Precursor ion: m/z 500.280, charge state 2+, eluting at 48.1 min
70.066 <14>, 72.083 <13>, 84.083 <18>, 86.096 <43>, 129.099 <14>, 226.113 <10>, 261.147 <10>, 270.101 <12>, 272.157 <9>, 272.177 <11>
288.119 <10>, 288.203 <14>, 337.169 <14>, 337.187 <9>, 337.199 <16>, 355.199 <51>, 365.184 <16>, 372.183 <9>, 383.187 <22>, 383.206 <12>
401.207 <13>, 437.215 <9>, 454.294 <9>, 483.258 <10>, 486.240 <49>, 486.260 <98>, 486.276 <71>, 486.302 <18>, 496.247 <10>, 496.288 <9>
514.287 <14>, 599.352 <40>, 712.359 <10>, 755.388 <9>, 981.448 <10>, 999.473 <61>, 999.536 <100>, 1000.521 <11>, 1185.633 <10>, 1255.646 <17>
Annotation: 261.147: y2 +NK, 486.260: y4 +PQ, 599.352: y5 +I, 288.119: b3 +EGT, 401.207: b4 +I, 514.287: b5 +I, 129.099: y1-H2O, 372.183: y3-NH3, 270.101: b3-H2O, 383.187: b4-H2O, 496.288: b5-H2O, 999.536: parent, 272.157: internal GTI, 70.066: imm(P), 84.083: imm(K-NH3), 86.096: imm(L/I)
ID: EGTIIPQNK - 0.99
Calculated monoisotopic mass: 998.5397 Da | Matched intensity: 48% | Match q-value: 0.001 | Source protein: Malate/L-lactate dehydrogenase (Lreu_0715, A5VJF5) | Order not shown by the fragments: E1-T3, P6-Q7, N8-K9

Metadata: Sample conditions: organism: Lactobacillus reuteri; strain: ATCC 23272; material: cell pellet; time: 60 h growth; medium: MRS broth, anaerobic. Protein digestion was performed with trypsin. The experiment used TripleTOF 5600 as its mass spectrometer.